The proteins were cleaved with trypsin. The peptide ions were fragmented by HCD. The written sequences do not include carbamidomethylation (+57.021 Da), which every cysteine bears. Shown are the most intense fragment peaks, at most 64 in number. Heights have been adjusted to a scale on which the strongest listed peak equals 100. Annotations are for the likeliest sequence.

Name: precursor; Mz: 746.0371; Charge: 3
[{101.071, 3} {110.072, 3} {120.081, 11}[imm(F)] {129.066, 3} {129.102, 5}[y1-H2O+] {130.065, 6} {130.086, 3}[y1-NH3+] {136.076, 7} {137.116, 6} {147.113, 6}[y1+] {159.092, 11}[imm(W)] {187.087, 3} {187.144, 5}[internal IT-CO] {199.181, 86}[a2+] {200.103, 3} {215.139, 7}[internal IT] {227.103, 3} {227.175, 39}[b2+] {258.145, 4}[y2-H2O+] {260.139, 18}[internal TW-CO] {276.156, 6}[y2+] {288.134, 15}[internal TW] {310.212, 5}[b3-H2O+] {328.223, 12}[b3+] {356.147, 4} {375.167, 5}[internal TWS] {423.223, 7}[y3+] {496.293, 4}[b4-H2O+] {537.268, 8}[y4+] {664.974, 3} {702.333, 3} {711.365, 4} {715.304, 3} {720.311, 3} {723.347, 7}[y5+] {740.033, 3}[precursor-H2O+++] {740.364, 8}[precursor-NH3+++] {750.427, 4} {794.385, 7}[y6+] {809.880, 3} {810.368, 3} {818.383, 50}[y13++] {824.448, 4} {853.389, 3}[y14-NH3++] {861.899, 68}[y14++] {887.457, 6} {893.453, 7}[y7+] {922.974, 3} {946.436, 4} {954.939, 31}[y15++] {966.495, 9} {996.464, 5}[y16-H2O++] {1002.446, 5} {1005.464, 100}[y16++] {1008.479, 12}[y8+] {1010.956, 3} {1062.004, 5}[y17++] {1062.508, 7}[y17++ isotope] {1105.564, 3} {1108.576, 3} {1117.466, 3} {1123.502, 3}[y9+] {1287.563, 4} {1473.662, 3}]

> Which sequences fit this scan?
LITWSPVCRN[+0.9840]DVAWNFEK - 99%

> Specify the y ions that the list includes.
y1, y2, y3, y4, y5, y6, y7, y8, y9, y13, y14, y15, y16 and y17.

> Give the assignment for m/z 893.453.
You are looking at y7+ at m/z 893.453, which corresponds to the last 7 residues (VAWNFEK), charge 1+.